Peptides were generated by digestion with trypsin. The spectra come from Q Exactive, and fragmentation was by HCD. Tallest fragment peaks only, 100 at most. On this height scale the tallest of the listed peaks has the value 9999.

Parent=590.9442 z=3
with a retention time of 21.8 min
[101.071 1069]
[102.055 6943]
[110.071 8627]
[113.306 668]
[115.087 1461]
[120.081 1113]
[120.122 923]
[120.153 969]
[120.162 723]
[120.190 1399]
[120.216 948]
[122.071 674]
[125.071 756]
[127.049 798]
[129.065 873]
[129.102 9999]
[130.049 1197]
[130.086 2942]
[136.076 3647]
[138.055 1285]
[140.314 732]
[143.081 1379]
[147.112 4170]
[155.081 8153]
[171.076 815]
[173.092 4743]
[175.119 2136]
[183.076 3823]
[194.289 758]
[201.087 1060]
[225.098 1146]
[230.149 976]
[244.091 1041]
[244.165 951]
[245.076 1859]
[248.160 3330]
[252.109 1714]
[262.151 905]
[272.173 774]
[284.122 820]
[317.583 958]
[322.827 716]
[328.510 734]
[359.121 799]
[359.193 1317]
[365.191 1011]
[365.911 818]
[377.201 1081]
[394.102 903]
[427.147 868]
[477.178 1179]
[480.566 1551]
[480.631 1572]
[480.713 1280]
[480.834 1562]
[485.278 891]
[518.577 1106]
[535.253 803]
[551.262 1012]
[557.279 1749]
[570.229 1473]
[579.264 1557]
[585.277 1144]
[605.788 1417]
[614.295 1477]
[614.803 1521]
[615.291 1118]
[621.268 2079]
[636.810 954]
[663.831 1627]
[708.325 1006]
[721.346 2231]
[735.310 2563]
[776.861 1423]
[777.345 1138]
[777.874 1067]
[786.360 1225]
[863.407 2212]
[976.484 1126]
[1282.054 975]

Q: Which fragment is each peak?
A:
102.06,a1
110.07,immonium H
129.10,y1-H2O
130.09,y1-NH3
147.11,y1
173.09,a2
183.08,b2-H2O
201.09,b2
230.15,y2-H2O
244.09,int(NE)
245.08,int(ED)
248.16,y2
252.11,int(NH)
359.12,int(NED)
359.19,y3-H2O
365.19,int(NHI)
377.20,y3
427.15,b4-H2O
557.28,y9++
605.79,y10-NH3++
614.30,y10++
621.27,y5
663.83,y11++
721.35,y12++
735.31,y6
776.86,y13-H2O++
777.35,y13-NH3++
863.41,y7
976.48,y8

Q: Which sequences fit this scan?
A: EAEDVNHIKNEDETK (0.99)

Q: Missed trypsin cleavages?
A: Missed sites: 1, after K9.

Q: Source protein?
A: LD10780p (Dmel\CG12325, Q5U0X8), residues 270 to 284.

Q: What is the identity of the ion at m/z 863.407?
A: Peak at m/z 863.407, assigned y7: the last 7 residues (KNEDETK), charge 1+.

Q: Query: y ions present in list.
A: y1, y2, y3, y5, y6, y7, y8, y9, y10, y11 and y12.